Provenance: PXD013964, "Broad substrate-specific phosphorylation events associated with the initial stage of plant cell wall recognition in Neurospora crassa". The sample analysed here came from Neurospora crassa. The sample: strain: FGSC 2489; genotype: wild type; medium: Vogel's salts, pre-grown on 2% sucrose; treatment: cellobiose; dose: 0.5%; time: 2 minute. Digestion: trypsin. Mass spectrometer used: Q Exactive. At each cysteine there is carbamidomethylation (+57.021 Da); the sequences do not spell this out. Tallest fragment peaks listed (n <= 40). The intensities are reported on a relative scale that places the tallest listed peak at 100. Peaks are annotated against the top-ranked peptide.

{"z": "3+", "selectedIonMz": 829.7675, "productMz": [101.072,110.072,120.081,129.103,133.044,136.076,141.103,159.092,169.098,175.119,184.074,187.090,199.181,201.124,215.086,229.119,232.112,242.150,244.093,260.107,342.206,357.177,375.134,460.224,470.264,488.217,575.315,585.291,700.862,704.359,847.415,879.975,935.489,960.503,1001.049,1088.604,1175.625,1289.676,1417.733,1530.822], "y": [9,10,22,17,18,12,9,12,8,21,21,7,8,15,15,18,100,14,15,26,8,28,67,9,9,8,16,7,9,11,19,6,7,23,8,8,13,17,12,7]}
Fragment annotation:
175.119  y1 +R
575.315  y5
704.359  y6 +E
847.415  y7 +E[+14.0157]
960.503  y8 +L
1088.604  y9 +K
1175.625  y10 +S
1289.676  y11 +N
1417.733  y12 +Q
1530.822  y13 +L
879.975  y15^2 +DI
260.107  b2 +CV
375.134  b3 +D
488.217  b4 +I
700.862  y12-17^2
935.489  y16-17^2
133.044  a1
232.112  a2
460.224  a4
201.124  int(DI-28)
229.119  int(DI)
242.150  int(LQ)
244.093  int(QD)
342.206  int(DIL)
357.177  int(LQD)
470.264  int(DILQ)
101.072  imm. Q
Candidate sequences:
1) CVDILQDILQNSKLE[+14.0157]ESAIER [highly likely]
Modifications: methylation on E15
Chemical formula: C105H179N29O38S
Calculated monoisotopic mass: 2486.2687 Da
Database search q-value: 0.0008
Protein match: Mitochondrial-processing peptidase subunit beta (pep, P11913)
Order not fixed by the main ion series: C1-V2, L5-Q6, D7-I8, S17-E20